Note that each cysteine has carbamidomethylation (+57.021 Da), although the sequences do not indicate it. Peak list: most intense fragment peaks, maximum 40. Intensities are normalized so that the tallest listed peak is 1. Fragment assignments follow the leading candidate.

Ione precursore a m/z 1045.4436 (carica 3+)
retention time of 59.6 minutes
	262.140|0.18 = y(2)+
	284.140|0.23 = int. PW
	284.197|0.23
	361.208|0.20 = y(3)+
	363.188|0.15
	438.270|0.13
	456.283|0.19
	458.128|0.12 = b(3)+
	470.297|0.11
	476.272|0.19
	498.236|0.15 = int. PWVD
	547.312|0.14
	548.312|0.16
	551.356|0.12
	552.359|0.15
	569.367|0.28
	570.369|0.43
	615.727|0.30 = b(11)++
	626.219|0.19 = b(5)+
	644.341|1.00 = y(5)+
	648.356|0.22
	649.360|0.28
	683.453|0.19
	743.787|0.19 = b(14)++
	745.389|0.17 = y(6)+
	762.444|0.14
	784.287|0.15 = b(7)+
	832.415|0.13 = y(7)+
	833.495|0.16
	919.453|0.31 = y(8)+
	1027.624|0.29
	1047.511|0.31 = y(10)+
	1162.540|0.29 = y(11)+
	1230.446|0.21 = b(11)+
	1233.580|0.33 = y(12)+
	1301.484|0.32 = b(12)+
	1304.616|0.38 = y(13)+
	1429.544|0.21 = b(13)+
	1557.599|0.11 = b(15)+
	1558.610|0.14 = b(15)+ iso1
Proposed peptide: HCCPAGTTCNAAQGACIAADGASSTPWVDK (confidence 99%)
PTMs: only the fixed ones
Monoisotopic mass: 3133.3110 Da
Precursor mass error: -0.7 ppm
Protein match: Granulins domain-containing protein (CHLRE_05g247851v5, A8I5R9)
Measured neutral mass: 3133.309 Da
Residues whose order the peaks leave open: H1-C3, P4-A5, G6-T7, T8-A11, C16-I17, G21-A22, P26-W27, D29-K30

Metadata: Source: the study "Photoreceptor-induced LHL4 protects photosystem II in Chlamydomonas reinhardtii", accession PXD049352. Sample from Chlamydomonas reinhardtii. The proteins were cleaved with trypsin. The peptides were measured on Orbitrap Exploris 480.